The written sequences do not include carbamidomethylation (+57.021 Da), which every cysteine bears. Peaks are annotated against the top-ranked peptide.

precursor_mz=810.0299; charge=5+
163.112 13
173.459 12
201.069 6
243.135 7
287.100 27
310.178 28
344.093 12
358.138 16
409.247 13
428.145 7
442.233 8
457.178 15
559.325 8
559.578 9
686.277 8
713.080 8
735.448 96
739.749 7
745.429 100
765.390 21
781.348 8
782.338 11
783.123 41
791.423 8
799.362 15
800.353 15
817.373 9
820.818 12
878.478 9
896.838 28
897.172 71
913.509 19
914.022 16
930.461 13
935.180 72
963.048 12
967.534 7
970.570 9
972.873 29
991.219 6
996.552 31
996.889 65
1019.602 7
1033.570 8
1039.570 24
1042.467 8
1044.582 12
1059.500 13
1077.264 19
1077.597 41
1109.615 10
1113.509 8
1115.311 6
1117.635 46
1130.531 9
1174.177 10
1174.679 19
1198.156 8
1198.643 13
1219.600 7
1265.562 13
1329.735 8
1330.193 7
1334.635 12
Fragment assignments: nothing assigned
Proposed peptide: no confident match
Precursor neutral mass: 4045.113 Da

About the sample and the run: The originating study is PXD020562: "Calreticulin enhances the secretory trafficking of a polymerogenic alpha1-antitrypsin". The sample analysed here came from Homo sapiens. Sample conditions: strain: Huh7.5; material: hepatoma cells; treatment: transfected with eYFP-ATZ; extract: GFP-Trap pull-down of eYFP-ATZ. Digestion was done with trypsin. Fragmentation method: HCD.